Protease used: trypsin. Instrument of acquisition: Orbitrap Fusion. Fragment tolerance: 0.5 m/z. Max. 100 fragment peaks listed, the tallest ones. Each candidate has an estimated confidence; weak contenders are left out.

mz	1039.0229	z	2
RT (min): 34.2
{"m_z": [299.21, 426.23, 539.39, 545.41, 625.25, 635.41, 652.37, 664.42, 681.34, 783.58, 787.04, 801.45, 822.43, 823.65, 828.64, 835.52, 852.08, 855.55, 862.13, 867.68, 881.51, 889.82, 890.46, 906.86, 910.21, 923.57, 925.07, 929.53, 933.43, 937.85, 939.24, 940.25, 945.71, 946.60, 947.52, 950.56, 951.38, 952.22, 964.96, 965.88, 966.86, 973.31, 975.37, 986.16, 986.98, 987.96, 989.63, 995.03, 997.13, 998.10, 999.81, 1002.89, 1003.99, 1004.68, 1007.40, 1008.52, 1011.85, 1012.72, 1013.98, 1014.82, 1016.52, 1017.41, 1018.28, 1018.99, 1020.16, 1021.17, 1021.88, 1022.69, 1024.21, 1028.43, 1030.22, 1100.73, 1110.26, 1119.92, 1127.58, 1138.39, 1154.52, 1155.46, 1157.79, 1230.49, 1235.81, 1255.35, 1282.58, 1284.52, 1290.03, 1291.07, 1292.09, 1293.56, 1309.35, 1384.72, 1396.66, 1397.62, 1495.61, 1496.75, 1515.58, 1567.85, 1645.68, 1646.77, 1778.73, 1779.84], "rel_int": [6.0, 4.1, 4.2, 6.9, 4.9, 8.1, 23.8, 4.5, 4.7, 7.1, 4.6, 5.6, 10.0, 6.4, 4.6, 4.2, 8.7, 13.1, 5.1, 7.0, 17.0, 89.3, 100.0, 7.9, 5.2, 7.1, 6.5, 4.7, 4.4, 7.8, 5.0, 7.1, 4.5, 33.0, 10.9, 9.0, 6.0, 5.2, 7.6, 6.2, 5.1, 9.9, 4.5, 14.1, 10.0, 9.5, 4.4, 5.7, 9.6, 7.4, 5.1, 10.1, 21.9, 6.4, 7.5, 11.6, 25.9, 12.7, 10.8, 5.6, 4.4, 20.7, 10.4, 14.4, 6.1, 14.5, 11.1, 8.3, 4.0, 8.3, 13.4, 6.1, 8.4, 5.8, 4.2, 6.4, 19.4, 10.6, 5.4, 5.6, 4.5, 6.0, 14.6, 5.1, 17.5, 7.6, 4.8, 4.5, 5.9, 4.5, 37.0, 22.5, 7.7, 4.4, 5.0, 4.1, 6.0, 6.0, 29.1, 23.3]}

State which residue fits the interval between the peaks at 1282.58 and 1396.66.
The residue matching the gap of 114.08 is asparagine (N), residue mass 114.04.

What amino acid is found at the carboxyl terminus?
K = lysine.

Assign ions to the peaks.
299.21 b3 | 545.41 y5 | 664.42 b7-NH3 | 681.34 b7 | 822.43 y7 | 889.82 y16²⁺ | 923.57 b9 | 933.43 y8-NH3 | 946.60 y17²⁺ | 950.56 y8 | 951.38 y8+i | 1030.22 parent-H2O²⁺ | 1127.58 b11 | 1154.52 y10 | 1155.46 y10+i | 1282.58 y11 | 1396.66 y12 | 1397.62 y12+i | 1495.61 y13 | 1496.75 y13+i | 1515.58 b14-NH3 | 1645.68 b15 | 1646.77 b15+i | 1778.73 y16 | 1779.84 y16+i

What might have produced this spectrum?
NALPDAVNQGFQNYLGEVK, 0.99

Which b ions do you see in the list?
b3, b7, b9, b11 and b15.

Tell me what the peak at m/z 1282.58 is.
The ion y11 gives the peak at m/z 1282.58; it corresponds to the last 11 residues (QGFQNYLGEVK), charge 1+.